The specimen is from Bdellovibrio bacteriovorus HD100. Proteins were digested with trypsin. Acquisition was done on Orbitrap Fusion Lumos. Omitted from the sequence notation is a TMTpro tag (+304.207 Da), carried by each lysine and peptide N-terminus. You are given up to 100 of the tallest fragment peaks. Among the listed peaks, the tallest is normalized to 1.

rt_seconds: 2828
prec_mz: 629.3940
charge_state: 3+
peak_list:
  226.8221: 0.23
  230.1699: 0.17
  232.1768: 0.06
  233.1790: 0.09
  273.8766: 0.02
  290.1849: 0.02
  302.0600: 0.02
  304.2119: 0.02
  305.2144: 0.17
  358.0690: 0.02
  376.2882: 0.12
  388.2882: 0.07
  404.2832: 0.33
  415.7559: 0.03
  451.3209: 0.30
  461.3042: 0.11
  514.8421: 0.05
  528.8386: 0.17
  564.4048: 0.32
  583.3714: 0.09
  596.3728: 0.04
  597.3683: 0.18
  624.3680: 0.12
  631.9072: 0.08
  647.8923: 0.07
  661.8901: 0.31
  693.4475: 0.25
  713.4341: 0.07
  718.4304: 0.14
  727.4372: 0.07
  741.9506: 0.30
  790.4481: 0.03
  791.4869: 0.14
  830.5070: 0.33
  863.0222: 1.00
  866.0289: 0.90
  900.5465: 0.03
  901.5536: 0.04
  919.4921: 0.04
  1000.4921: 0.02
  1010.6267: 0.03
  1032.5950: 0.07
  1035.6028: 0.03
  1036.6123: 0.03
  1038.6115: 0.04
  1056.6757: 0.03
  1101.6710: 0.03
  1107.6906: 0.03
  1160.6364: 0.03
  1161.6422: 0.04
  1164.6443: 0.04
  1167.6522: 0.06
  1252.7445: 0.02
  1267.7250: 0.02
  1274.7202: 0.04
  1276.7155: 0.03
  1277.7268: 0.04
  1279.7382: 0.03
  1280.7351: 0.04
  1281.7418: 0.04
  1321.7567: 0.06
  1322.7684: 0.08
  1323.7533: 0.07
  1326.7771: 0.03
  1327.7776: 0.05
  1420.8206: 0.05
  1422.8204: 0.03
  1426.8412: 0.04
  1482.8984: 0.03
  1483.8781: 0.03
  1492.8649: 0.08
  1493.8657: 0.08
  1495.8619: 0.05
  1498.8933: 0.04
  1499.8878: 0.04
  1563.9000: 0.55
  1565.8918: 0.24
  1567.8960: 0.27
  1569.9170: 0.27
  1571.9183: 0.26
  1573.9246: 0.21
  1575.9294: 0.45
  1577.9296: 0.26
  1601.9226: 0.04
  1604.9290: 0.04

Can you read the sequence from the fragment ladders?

The precursor m/z of 629.3940 at charge 3+ translates to a neutral mass of 1885.160 Da.

y series (read from the C-terminus; start 19.018, water plus a proton):
y1 451.3209: +432.3031 = K(+304.21)
y2 564.4048: +113.0839 = L/I
y3 693.4475: +129.0427 = E
y4 830.5070: +137.0595 = H
y 1482.8984: +652.3914 = a stretch that the mass alone does not identify
MH+ - last y ion: 403.27 = V with the terminal +304.21

The b series is read from the N-terminus and starts from a proton (1.007):
b1 404.2832: +403.2759 = V with the terminal +304.21
b2 461.3042: +57.0210 = G
b3 624.3680: +163.0638 = Y
b4 1056.6757: +432.3077 = K(+304.21)
b6 1322.7684: +266.0927 = tentatively E + H, order unknown
End of the b ladder to MH+ - H2O: 545.39 = tentatively K(+304.21) + L/I, order unknown

The matching peptide is VGYKHELK; 1885.161 Da is its calculated mass. The steps do not tell L from I, so the letters chosen there are not shown by the ladders.

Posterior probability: 0.99
Peak labels: [(305.2144, "whole tag"), (376.2882, "a1"), (404.2832, "b1"), (415.7559, "y4++"), (451.3209, "y1"), (461.3042, "b2"), (528.8386, "b4++"), (564.4048, "y2"), (596.3728, "a3"), (597.3683, "b5++"), (624.3680, "b3"), (631.9072, "y5++"), (661.8901, "b6++"), (693.4475, "y3"), (713.4341, "y6++"), (718.4304, "b7++"), (741.9506, "y7++"), (790.4481, "GYKH internal"), (830.5070, "y4"), (1056.6757, "b4"), (1322.7684, "b6"), (1482.8984, "y7")]